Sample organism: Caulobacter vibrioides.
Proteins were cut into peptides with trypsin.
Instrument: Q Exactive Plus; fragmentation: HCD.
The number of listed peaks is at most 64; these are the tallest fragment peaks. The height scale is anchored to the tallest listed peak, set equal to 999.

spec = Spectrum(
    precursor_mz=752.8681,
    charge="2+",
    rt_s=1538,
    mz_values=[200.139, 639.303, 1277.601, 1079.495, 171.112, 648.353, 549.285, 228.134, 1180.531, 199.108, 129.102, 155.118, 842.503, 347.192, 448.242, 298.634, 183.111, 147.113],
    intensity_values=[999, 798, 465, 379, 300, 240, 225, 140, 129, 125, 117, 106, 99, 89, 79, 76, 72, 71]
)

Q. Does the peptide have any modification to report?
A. Yes, it bears carbamidomethylation on C5.

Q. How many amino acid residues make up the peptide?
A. Number of residues: 14.

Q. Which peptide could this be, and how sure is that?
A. NLPTC[+57.0215]DGVVTTAEK
Reliability: very high

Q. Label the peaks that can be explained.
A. 129.102 y1-18, 147.113 y1, 171.112 internal PT-28, 199.108 internal PT, 200.139 a2, 228.134 b2, 347.192 y3, 448.242 y4, 549.285 y5, 639.303 y12^2, 648.353 y6, 1079.495 y10, 1180.531 y11, 1277.601 y12

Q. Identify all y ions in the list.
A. y1, y3, y4, y5, y6, y10, y11 and y12.

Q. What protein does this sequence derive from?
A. Lipoprotein (CCNA_02379, A0A0H3CBX8), residues 73 to 86.